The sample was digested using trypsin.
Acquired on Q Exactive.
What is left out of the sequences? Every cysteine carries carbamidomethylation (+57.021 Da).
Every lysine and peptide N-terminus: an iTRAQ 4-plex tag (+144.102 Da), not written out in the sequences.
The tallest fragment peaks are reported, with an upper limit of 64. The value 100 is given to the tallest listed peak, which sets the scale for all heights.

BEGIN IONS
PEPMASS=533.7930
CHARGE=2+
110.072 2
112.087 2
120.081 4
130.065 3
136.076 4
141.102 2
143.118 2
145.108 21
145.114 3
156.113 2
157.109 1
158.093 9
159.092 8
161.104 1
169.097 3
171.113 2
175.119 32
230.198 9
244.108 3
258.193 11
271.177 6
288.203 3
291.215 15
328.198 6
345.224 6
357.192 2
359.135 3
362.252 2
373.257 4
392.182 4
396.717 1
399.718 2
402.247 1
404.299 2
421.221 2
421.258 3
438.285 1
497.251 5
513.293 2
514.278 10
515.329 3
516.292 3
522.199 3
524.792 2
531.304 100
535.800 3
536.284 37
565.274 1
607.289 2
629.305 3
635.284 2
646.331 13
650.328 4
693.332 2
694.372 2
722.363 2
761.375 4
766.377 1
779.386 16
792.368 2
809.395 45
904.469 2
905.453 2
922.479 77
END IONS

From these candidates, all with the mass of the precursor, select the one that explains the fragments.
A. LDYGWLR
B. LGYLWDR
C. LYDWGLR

LYDWGLR, labeled C.

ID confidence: 99%
Fragment ions:
531.304,y4
809.395,y6
536.284,b3
175.119,y1
145.108,cleaved tag
779.386,b5
646.331,y5
258.193,b1
514.278,y4-NH3
158.093,y1-NH3
230.198,a1
159.092,imm(W)
328.198,y3-NH3
271.177,y2-NH3
345.224,y3
136.076,imm(Y)
761.375,b5-H2O
421.258,b2
359.135,DWG internal
244.108,WG internal
522.199,YDWG internal
629.305,y5-NH3
288.203,y2
143.118,GL-CO internal
722.363,b4
694.372,a4
792.368,y6-NH3
112.087,imm(R-NH3)
357.192,WGL internal
513.293,y4-H2O
524.792,prec-H2O 2+
171.113,GL internal
157.109,y1-H2O